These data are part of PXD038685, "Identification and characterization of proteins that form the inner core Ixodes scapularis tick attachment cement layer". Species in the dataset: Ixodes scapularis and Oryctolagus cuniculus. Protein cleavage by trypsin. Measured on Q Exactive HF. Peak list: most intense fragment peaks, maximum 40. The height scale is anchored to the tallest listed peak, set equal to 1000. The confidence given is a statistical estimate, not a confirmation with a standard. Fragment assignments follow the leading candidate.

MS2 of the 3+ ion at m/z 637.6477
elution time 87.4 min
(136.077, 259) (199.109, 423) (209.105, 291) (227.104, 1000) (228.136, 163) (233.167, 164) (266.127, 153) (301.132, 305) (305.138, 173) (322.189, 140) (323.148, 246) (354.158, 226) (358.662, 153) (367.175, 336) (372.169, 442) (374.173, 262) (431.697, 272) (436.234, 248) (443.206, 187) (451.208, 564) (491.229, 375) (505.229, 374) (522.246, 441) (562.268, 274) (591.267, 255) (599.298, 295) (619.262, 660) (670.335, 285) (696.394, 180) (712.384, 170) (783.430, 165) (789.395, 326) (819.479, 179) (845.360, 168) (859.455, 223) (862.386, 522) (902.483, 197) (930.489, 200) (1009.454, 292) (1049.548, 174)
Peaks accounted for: [(491.229, "y4"), (562.268, "y5 +A"), (789.395, "y7 +NL"), (902.483, "y8 +L"), (1049.548, "y9 +F"), (323.148, "b3 +ANH"), (451.208, "b4 +Q"), (522.246, "b5 +A"), (367.175, "b7++ +NP"), (862.386, "b8 +E"), (431.697, "b8++"), (1009.454, "b9 +F"), (505.229, "b9++"), (305.138, "b3-H2O"), (619.262, "b6-NH3"), (358.662, "b7-NH3++"), (845.360, "b8-NH3"), (199.109, "internal PE-CO"), (209.105, "internal AH"), (227.104, "internal PE"), (228.136, "internal LN"), (266.127, "internal HQ"), (301.132, "internal HY"), (322.189, "internal LAH"), (372.169, "internal AHY"), (374.173, "internal PEF"), (436.234, "internal NLAH"), (443.206, "internal AHYA"), (136.077, "Imm-Y")]
Candidate: ANHQANPEFLNLAHYAT, 0.99
Chemical formula: C85H123N25O26 | Error: +7.4 ppm | Matched intensity: 80% | Bonds covered: 9 of 16 | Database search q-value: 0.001 | Measured neutral mass: 1909.921 Da | Stretches of unproven order: A1-H3, N6-P7, N11-L12, H14-T17